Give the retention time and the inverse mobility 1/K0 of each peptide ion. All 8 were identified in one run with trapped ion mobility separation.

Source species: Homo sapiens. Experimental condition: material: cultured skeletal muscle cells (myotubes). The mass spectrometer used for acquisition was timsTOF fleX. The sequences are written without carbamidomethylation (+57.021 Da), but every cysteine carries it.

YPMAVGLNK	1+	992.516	20.4	1.275
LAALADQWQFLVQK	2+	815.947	45.2	0.979
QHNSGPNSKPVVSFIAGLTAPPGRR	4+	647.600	29.5	0.870
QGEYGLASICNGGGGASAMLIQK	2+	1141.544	35.1	1.123
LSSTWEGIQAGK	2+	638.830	21.6	0.856
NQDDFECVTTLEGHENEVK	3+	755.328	24.6	0.903
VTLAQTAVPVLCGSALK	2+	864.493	38.1	1.022
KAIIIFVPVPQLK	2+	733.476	42.1	0.932